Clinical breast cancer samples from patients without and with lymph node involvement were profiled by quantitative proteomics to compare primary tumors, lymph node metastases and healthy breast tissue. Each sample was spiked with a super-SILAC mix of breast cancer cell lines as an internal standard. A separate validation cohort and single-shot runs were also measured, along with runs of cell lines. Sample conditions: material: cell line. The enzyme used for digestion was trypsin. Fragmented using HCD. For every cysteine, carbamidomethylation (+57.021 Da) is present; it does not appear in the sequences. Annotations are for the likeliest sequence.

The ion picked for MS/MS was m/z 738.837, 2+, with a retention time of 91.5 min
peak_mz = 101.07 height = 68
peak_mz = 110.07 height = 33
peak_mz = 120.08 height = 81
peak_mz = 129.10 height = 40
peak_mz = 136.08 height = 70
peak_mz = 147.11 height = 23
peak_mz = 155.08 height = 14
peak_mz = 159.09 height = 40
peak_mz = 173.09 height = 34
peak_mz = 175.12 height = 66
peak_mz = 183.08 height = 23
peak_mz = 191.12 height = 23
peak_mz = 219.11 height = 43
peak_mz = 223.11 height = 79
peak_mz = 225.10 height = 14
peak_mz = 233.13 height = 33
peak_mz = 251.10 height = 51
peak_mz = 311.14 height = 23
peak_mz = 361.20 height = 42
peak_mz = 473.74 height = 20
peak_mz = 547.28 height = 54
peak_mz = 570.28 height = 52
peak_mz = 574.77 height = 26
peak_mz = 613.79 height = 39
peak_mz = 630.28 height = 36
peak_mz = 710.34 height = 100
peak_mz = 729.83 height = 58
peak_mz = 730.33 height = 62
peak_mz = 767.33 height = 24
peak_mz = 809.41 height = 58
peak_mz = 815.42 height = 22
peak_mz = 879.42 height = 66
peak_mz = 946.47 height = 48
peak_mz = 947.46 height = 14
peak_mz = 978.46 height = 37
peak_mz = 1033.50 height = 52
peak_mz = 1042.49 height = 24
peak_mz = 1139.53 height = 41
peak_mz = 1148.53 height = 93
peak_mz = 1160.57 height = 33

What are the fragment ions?
710.34 is y4, 1148.53 is y8, 136.08 is immonium Y, 101.07 is immonium Q, 175.12 is y1, 730.33 is precursor-NH3^2, 809.41 is y5, 729.83 is precursor-H2O^2, 547.28 is y3, 1033.50 is y7, 946.47 is y6, 361.20 is y2, 159.09 is immonium W, 630.28 is y9-NH3^2, 173.09 is a2, 110.07 is immonium H, 574.77 is y8^2, 767.33 is b7, 183.08 is b2-H2O, 311.14 is b3-H2O, 473.74 is y6^2, 225.10 is internal-SH

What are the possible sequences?
- EAQN[+0.9840]SHVYWWR (confident)

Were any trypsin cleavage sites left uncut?
It has none.

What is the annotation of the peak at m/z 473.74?
Ion: y6^2. m/z: 473.74. Corresponds to the last 6 residues (HVYWWR), charge 2+.